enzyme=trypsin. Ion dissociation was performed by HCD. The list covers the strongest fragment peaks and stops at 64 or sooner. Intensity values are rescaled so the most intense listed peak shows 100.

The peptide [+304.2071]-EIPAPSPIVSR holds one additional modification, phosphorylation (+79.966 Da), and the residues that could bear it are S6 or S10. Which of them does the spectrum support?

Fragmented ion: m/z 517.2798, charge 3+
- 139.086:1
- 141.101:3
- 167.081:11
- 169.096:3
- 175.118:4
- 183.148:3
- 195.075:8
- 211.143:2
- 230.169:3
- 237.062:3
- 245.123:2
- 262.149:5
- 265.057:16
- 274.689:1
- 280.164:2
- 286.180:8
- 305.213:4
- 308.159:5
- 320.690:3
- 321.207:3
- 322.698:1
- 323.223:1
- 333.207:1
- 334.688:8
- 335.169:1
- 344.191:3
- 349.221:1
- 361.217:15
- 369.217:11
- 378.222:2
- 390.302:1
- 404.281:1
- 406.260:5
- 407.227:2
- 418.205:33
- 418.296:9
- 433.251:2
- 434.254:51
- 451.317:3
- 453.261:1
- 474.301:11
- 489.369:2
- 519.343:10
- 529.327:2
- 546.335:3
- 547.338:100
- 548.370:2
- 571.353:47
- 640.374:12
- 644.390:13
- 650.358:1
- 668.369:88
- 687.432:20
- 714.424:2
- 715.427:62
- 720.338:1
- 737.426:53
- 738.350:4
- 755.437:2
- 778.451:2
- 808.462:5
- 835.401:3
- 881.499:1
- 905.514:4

The location is S6: [+304.2071]-EIPAPS[+79.9663]PIVSR. Ion evidence (y3 at 361.217, y4 at 474.301 and y5 at 571.353) fits S6, not S10.

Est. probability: 0.99
What each peak is: 175.118 y1 +R | 262.149 y2 +S | 361.217 y3 +V | 474.301 y4 +I | 571.353 y5 +P | 286.180 y5++ | 738.350 y6 +S[+79.9663] | 835.401 y7 +P | 418.205 y7++ | 335.169 y9+++ +PA | 434.254 b1 +[+304.2071]-E | 547.338 b2 +I | 644.390 b3 +P | 715.427 b4 +A | 245.123 y2-NH3 | 344.191 y3-NH3 | 640.374 y6-H3PO4 | 720.338 y6-H2O | 320.690 y6-H3PO4++ | 737.426 y7-H3PO4 | 369.217 y7-H3PO4++ | 808.462 y8-H3PO4 | 905.514 y9-H3PO4 | 453.261 y9-H3PO4++ | 529.327 b2-H2O | 881.499 b6-H3PO4 | 406.260 a1 | 519.343 a2 | 687.432 a4 | 141.101 int PA-CO | 169.096 int PA | 183.148 int IP-CO | 211.143 int IP | 237.062 int PS[+79.9663]-CO | 265.057 int PS[+79.9663] | 305.213 cleaved tag